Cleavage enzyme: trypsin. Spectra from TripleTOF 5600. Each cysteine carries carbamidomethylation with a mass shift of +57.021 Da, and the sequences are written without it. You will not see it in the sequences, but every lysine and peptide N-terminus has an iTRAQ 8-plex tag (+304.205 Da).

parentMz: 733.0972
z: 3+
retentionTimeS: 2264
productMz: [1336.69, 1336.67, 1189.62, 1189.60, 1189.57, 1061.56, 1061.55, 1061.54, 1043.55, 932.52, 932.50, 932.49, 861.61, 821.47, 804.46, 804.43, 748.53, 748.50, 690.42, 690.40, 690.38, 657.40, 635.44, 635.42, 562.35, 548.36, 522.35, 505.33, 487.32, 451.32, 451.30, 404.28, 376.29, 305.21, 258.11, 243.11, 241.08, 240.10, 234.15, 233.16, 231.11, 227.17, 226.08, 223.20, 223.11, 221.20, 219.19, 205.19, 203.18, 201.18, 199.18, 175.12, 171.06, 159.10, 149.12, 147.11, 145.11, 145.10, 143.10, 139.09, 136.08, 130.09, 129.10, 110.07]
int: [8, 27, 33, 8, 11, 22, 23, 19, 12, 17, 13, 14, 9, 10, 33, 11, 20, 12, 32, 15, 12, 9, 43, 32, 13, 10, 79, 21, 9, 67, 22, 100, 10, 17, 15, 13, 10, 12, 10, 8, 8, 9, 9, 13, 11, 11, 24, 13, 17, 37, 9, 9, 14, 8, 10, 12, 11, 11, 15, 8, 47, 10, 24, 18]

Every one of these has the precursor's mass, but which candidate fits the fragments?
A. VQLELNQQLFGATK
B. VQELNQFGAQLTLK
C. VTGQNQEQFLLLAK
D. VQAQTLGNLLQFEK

C = VTGQNQEQFLLLAK. The b and y ion matches total 2 for A, 2 for B, 14 for C and 2 for D.

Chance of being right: 99%
Peak identities: b1+ 404.28, y2+ 522.35, y1+ 451.32, y3+ 635.44, b5+ 804.46, b7+ 1061.55, b2+ 505.33, y4+ 748.53, b6+ 932.52, cleaved tag 305.21, int QE 258.11, b4+ 690.40, b3+ 562.35, int QN 243.11, int QE-H2O 240.10, b7-H2O+ 1043.55, a1+ 376.29, int LL-CO 199.18, y5+ 861.61, b2-H2O+ 487.32, int LL 227.17, b8+ 1189.60, b9+ 1336.69